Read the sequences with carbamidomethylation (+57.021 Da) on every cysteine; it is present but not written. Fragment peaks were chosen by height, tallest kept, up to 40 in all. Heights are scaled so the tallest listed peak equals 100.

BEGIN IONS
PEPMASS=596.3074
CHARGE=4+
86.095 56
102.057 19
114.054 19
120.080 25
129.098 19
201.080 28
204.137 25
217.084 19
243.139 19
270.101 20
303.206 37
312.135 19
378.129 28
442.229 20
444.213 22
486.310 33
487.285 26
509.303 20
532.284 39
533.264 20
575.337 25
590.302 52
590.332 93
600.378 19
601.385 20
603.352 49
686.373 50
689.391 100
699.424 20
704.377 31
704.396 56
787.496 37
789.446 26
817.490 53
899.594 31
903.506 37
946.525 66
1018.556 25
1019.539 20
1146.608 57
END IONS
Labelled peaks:
y2: 204.137
y3: 303.206
y7: 689.391
b6: 704.377
b6-H2O: 686.373
imm L/I: 86.095
imm E: 102.057
imm F: 120.080
Possible identities: {"RDFIATLEAEAFDDVVGETVGK": "60%"}
Observed mass: 2381.200 Da

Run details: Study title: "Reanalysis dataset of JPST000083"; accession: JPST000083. Sample from Homo sapiens. The sample: strain: 414C2 induced pluripotent stem cell line; material: cells. The protease here was trypsin. Which instrument? TripleTOF 5600.